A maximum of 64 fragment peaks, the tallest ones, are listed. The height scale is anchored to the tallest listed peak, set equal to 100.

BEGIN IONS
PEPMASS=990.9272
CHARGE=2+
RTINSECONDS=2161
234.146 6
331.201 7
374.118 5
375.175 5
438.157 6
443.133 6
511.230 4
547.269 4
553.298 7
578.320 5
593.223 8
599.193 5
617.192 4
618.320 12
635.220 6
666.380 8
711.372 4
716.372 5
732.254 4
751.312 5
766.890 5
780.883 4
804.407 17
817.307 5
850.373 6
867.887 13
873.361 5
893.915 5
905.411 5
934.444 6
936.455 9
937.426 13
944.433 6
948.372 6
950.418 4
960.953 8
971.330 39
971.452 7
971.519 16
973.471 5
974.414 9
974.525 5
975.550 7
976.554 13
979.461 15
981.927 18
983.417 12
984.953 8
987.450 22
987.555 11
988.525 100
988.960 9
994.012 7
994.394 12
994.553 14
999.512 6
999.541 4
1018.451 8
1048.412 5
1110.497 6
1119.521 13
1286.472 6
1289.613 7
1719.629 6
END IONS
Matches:
1. EDESSSGGLDAESVAESSPK, probability 0.90
PTMs: none
Chemical formula: C78H125N21O39
Calculated mass: 1979.8444 Da
Error: -2.3 ppm
Matched intensity: 20%
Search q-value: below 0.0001
Residues the ladder does not order: E1-E3, G8-L9, D10-A11, S13-V14, E16-S17, S18-K20
What each peak is: 331.201 = y3 | 374.118 = b3 | 443.133 = b4-H2O | 547.269 = y5 | 618.320 = y6 | 635.220 = b6 | 804.407 = y8 | 981.927 = parent-H2O 2+ | 987.450 = y10-NH3 | 1048.412 = b11 | 1119.521 = y11 | 1289.613 = y13

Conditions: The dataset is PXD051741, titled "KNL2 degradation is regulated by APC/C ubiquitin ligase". The biological material was derived from Arabidopsis thaliana. The sample: extract: IgG bead affinity purification, in-gel tryptic digest. Digestion of the proteins employed trypsin. Measurements were performed with maXis as the instrument.